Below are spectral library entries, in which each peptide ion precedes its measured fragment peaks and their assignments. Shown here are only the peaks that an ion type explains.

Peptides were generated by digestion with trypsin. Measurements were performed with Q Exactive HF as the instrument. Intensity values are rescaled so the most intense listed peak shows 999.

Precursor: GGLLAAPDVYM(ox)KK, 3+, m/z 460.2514
157.1330  210 <int(LA-CO)>
169.0973  26 <int(AP)>
185.0916  114 <int(PD-CO)>
185.1278  539 <int(LA)>
199.1799  141 <int(LL-CO)>
200.1386  50 <a3>
213.0865  423 <int(PD)>
227.1743  41 <int(LL)>
228.1332  400 <b3>
256.1645  36 <int(LAA)>
257.1953  24 <y2-H2O>
275.2069  104 <y2>
276.1356  90 <int(M(ox)K)>
284.1234  39 <int(APD)>
311.1055  29 <int(YM(ox))>
312.1553  113 <int(PDV)>
358.2442  29 <y3-CH4SO>
416.7294  343 <y7-CH4SO^2>
422.2445  77 <y3>
439.7253  50 <y7-H2O^2>
448.7288  999 <y7^2>
484.2472  193 <y8^2>
519.7664  36 <y9^2>
521.3075  145 <y4-CH4SO>
585.3023  268 <y4>
620.3756  114 <y5-CH4SO>
684.3682  238 <y5>
735.4006  231 <y6-CH4SO>
750.3481  34 <int(PDVYM(ox)K)>
799.3942  360 <y6>
832.4520  346 <y7-CH4SO>
896.4513  340 <y7>
903.4841  45 <y8-CH4SO>
967.4800  47 <y8>
Reliability: high, 99%

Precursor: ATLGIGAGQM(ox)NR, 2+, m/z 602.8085
155.0808  55 <b2-H2O>
173.0916  236 <b2>
175.1186  140 <y1>
228.1335  37 <int(GIG)>
268.1662  234 <b3-H2O>
272.1605  82 <int(TLG)>
289.1610  39 <y2>
325.1867  231 <b4-H2O>
343.1977  357 <b4>
436.1989  43 <y3>
557.2808  308 <y5-CH4SO>
621.2790  226 <y5>
685.3361  953 <y7-CH4SO>
692.3132  178 <y6>
749.3336  999 <y7>
855.4421  589 <y9-CH4SO>
862.4151  78 <y8>
863.4230  79 <y8 iso1>
919.4391  476 <y9>
1032.5243  57 <y10>
Reliability: high, 99%

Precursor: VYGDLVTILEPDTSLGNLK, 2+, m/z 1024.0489
213.1593  104 <int(LV)>
235.1431  130 <a2>
263.1393  131 <b2>
286.1389  164 <int(GDL)>
320.1623  85 <b3>
336.1163  483 <int(YGD)>
357.2109  88 <y3-NH3>
385.2068  351 <int(GDLV)>
431.2595  283 <y4>
435.1861  256 <b4>
449.2024  144 <int(YGDL)>
520.2782  265 <a5>
544.3410  105 <y5>
548.2711  281 <b5>
732.4230  133 <y7>
927.4850  99 <y9-NH3>
944.5038  999 <y9>
1073.5455  411 <y10>
1186.6338  620 <y11>
1299.7004  124 <y12>
1400.7498  501 <y13>
1401.7516  501 <y13 iso1>
Reliability: high, 99%

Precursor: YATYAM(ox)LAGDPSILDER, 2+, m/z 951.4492
173.0911  16 <int(AT)>
175.1181  94 <y1>
207.1116  61 <a2>
219.0790  45 <int(AM(ox))>
233.1295  28 <int(M(ox)L-CO)>
235.1067  132 <b2>
237.1221  60 <int(TY-CO)>
261.1245  33 <int(M(ox)L)>
265.1166  38 <int(TY)>
304.1600  431 <y2>
318.1432  183 <b3-H2O>
332.1620  55 <int(AM(ox)L)>
336.1536  190 <b3>
382.1403  90 <int(YAM(ox))>
389.1811  34 <int(M(ox)LAG)>
403.1994  10 <int(AM(ox)LA)>
407.1896  52 <int(ATYA)>
419.1865  70 <y3>
481.2039  26 <b4-H2O>
495.2221  18 <int(YAM(ox)L)>
532.2711  73 <y4>
542.2573  24 <a5>
552.2430  41 <b5-H2O>
570.2535  28 <b5>
653.2914  30 <b6-CH4SO>
699.2736  26 <b6-H2O>
717.2834  21 <b6>
732.3837  23 <y6>
766.3754  27 <b7-CH4SO>
811.4233  23 <y7-H2O>
829.4368  999 <y7>
837.4106  26 <b8-CH4SO>
944.4592  40 <y8>
1001.4832  291 <y9>
1072.5221  278 <y10>
1185.6042  148 <y11>
1268.6394  84 <y12-CH4SO>
1332.6361  74 <y12>
1339.6854  84 <y13-CH4SO>
1403.6801  48 <y13>
1404.6793  53 <y13 iso1>
1502.7467  17 <y14-CH4SO>
Reliability: high, 99%

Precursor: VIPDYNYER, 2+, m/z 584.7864
175.1190  337 <y1>
185.0917  143 <int(PD-CO)>
185.1644  690 <a2>
213.0872  467 <int(PD)>
213.1600  108 <b2>
467.2281  114 <y3>
478.7113  192 <y7^2>
744.3252  861 <y5>
859.3546  734 <y6>
956.4084  999 <y7>
Reliability: high, 99%

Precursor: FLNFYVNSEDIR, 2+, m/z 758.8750
175.1182  254 <y1>
228.1341  110 <int(LN)>
233.1637  733 <a2>
234.1232  462 <int(NF-CO)>
261.1592  399 <b2>
262.1170  131 <int(NF)>
288.2016  999 <y2>
375.2022  442 <b3>
403.2300  85 <y3>
425.1809  309 <int(NFY)>
733.3426  505 <y6>
832.4079  627 <y7>
995.4810  756 <y8>
1142.5433  349 <y9>
1256.5874  469 <y10>
Reliability: high, 99%